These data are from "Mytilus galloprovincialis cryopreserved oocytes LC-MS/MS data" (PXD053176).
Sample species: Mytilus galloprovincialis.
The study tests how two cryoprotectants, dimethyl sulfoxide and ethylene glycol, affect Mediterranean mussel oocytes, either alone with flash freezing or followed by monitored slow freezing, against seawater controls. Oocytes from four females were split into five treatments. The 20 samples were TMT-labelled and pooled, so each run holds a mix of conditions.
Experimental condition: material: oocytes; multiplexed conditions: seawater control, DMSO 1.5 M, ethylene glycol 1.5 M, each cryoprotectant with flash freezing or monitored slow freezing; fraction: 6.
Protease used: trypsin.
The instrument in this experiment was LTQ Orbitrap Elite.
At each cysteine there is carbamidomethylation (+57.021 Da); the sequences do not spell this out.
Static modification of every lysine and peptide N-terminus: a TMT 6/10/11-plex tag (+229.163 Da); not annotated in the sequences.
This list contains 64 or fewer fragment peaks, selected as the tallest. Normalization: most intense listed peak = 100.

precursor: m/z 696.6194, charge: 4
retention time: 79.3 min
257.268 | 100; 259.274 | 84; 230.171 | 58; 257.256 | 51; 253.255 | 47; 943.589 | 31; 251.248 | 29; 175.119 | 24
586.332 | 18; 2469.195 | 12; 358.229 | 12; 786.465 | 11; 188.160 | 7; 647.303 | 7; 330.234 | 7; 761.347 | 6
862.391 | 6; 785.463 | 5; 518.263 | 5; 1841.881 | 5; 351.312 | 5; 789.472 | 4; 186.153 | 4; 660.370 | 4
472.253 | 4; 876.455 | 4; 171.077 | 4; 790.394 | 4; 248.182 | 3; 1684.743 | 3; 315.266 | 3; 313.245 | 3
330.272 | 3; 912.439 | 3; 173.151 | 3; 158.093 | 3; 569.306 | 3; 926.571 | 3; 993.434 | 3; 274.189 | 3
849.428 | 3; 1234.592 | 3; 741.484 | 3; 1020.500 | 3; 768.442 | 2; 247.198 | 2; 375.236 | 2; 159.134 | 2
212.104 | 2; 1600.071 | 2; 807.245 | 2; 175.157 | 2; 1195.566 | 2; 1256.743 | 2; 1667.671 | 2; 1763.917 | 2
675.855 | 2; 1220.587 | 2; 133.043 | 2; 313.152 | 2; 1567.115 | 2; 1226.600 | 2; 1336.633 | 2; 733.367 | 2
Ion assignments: y1 +R (175.12), y2 +V (274.19), y3 +T (375.24), y5 +PN (586.33), y6 +K (943.59), y9++ +NFD (660.37), b1 +Q (358.23), b2 +C (518.26), b3 +E (647.30), b4 +N (761.35), b5 +T (862.39), b6 +M (993.43), b7++ +K (675.86), y1-NH3 (158.09), y4-NH3 (472.25), y5-NH3 (569.31), y6-NH3 (926.57), a1 (330.23), internal-PNT (313.15), immonium C(cam) (133.04), tag ion (230.17)
ID: QCENTMKNNFDKPNTVR, 0.99
Mods: only the fixed ones
Calculated mass: 2782.4463 Da
Precursor error: +0.8 ppm
Matched intensity: 32%
Backbone bonds with an ion: 13 of 16
Residues the ladder does not order: N9-D11, P13-N14